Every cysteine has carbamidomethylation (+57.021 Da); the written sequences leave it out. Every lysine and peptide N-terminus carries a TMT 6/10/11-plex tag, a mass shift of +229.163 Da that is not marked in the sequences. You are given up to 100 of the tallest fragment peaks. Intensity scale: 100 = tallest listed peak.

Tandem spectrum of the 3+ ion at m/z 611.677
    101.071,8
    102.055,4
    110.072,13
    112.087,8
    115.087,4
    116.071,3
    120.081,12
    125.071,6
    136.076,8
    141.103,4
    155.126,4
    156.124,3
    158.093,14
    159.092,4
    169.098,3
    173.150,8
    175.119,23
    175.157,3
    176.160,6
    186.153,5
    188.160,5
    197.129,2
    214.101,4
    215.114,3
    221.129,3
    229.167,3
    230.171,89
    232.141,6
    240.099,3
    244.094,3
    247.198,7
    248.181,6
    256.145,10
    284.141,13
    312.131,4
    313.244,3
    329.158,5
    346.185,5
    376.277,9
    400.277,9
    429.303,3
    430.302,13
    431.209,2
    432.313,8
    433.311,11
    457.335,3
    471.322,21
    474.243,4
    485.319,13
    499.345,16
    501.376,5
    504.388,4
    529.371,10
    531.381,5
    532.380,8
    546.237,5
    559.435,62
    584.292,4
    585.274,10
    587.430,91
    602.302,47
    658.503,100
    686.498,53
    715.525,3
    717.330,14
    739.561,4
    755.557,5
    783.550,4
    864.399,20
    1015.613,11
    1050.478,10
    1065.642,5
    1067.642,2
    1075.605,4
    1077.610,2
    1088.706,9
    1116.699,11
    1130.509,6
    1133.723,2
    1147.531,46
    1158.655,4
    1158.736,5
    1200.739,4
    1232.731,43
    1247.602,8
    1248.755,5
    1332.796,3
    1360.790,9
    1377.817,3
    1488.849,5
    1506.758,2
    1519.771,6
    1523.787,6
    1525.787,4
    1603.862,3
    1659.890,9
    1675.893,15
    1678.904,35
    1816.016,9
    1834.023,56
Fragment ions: 175.12 is y1+; 232.14 is y2+; 346.19 is y3+; 474.24 is y4+; 602.30 is y5+; 717.33 is y6+; 864.40 is y7+; 1050.48 is y8+; 1147.53 is y9+; 587.43 is b1+; 686.50 is b2+; 783.55 is b3+; 485.32 is b4++; 1116.70 is b5+; 158.09 is y1-NH3+; 215.11 is y2-NH3+; 329.16 is y3-NH3+; 585.27 is y5-NH3+; 1130.51 is y9-NH3+; 559.44 is a1+; 658.50 is a2+; 755.56 is a3+; 1088.71 is a5+; 197.13 is int VP; 244.09 is int DQ; 256.15 is int PW-CO; 284.14 is int PW; 431.21 is int PWF; 546.24 is int PWFD; 101.07 is imm(Q); 112.09 is imm(R-NH3); 120.08 is imm(F); 159.09 is imm(W); 230.17 is intact tag
Interpretation: KVPWFDQQNGR - 99%
PTMs: only the fixed ones | Formula: C78[13C]8H131N21[15N]2O21 | Matched intensity: 59% | Backbone bonds with an ion: 10 of 10 | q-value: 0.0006 | Source protein: Histone H1.10 (H1-10, Q92522) | Taxon: Homo sapiens | Neutral mass: 1832.009 Da

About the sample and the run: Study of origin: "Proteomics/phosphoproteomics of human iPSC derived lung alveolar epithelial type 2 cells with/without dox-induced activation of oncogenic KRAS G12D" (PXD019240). The sample was prepared from Homo sapiens. The sample: strain: iPSC line with NKX2-1 GFP and SFTPC tdTomato reporters; material: iPSC-derived alveolar epithelial type 2 cells; genotype: doxycycline-inducible KRAS G12D in AAVS1; extract: whole proteome; tmt mix: doxycycline vs vehicle. Protein cleavage by trypsin. Analysis was carried out on Q Exactive HF-X. The software merged each recognised isotope cluster into one peak at charge 1.